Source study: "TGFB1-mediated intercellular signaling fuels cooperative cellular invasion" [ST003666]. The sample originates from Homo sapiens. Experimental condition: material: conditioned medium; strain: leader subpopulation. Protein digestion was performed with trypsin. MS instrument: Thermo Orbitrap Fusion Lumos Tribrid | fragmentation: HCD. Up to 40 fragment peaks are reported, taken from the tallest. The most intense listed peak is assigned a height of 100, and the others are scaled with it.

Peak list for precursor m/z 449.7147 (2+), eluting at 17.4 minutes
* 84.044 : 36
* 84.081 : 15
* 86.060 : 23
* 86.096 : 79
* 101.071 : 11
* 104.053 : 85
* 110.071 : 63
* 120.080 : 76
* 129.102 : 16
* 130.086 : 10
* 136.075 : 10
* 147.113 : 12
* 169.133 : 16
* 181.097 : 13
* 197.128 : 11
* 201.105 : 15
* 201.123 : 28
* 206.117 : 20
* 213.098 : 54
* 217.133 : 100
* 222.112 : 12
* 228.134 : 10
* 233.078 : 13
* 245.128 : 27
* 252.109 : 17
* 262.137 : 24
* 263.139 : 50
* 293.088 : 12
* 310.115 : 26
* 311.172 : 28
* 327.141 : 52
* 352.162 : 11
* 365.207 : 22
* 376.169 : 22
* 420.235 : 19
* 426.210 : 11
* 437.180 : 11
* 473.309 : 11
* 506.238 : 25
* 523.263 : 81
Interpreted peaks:
217.133: PF-28 internal
104.053: imm. M
523.263: y(5)
120.080: imm. F
110.071: imm. H
213.098: y(2)
327.141: y(3)
311.172: PVN internal
245.128: PF internal
310.115: y(3)-17
506.238: y(5)-17
262.137: y(5)^2
376.169: b(3)
252.109: NH internal
169.133: PV-28 internal
201.105: a(2)
197.128: PV internal
426.210: y(4)
Peptide: MPFPVNHG - fairly high, 95%
Calculated mass: 897.4167 Da; Bond coverage: 4 of 7; Protein's organism: Homo sapiens; Precursor neutral mass: 897.415 Da; Specificity: one end was not made by the enzyme